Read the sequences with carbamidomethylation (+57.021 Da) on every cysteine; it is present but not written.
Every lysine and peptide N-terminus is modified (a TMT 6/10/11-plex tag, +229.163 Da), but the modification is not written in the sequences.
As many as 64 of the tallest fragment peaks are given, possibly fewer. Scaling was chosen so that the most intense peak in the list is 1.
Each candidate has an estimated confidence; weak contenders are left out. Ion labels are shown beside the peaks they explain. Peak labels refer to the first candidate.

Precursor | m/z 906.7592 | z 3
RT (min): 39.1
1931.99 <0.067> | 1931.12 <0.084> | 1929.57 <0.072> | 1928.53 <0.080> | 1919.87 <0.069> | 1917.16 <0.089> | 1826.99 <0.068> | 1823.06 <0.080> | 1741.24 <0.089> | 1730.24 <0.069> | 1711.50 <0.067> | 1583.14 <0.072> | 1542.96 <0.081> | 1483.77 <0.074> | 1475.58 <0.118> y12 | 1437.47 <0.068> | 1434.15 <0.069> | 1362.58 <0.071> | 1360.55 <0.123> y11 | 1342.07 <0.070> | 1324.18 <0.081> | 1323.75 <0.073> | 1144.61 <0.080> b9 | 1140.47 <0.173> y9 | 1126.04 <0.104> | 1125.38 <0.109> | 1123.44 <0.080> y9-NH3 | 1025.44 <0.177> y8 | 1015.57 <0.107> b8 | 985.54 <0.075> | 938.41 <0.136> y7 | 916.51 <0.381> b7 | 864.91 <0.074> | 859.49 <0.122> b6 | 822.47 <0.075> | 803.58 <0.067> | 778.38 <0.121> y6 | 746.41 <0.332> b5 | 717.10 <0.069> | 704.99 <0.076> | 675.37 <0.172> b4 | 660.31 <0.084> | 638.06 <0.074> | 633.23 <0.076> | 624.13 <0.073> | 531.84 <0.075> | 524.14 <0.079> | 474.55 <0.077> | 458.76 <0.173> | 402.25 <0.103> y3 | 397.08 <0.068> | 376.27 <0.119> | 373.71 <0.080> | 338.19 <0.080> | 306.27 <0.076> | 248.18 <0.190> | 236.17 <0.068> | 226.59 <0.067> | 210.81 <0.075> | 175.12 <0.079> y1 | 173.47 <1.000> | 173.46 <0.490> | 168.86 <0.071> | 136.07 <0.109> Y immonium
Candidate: SVMQALGVEVDGYDSCNFDINR
Match probability: 99%
Lower-ranked matches: n/a
Modified residues: only the fixed ones; Molecular formula: C112[13C]4H181N30[15N]O40S2; Calculated mass: 2717.2628 Da; Explained intensity: 32%; Cleavages seen: 14 of 21; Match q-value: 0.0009; Protein: Carboxypeptidase (CTHT_0026440, G0S6J5)

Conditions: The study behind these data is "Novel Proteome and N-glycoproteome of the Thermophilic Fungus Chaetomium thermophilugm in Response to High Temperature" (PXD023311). The biological material was derived from Thermochaetoides thermophila. The sample: strain: CGMCC 3.17990; material: mycelium; medium: CCM medium; time: 3 days growth; temperature: 30, 50 and 55 °C mixed in one TMT set; fraction: 17. Digestion was done with trypsin. Mass spectrometer: Q Exactive Plus. Fragmentation method: HCD.